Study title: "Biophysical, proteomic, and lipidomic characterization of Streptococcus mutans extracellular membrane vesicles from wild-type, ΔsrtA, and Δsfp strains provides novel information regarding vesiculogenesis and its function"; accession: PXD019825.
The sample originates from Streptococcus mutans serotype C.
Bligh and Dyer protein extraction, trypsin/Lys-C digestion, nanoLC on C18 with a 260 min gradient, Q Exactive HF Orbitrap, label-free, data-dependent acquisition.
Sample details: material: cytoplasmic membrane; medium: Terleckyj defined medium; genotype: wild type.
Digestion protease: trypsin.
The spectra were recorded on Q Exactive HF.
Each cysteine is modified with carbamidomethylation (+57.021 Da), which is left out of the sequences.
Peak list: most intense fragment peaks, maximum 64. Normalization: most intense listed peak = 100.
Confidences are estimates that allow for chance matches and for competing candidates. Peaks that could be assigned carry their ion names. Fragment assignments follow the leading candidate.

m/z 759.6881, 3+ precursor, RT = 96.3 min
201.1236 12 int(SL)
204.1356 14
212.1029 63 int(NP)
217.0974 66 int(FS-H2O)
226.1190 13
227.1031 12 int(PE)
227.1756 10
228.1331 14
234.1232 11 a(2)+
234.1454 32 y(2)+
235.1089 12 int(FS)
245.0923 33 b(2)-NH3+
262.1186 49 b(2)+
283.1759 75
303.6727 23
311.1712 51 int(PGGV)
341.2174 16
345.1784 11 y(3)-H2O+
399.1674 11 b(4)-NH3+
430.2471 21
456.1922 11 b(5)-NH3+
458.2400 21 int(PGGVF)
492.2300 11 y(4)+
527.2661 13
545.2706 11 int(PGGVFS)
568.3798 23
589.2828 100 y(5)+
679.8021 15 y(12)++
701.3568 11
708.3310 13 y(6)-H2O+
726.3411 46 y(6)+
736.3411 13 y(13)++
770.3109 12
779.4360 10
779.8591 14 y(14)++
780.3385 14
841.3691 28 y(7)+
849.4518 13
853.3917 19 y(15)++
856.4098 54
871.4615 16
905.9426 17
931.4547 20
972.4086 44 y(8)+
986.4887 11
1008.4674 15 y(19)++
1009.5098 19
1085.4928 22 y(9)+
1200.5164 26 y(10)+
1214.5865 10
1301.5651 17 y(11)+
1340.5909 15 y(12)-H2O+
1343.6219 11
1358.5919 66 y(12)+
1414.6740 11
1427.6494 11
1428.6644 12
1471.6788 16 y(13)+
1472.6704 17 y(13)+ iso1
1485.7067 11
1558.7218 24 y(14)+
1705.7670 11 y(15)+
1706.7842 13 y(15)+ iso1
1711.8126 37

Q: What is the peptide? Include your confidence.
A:
1. FNPGGVFSLGTDIMDHPEESK (confidence 0.99)

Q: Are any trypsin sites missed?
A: Count: 0.

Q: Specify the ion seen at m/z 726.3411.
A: m/z 726.3411 is identified as y(6)+, representing the last 6 residues (HPEESK), charge 1+.

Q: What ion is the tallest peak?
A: Identity of m/z 589.2828: y(5)+ - the last 5 residues (PEESK), charge 1+.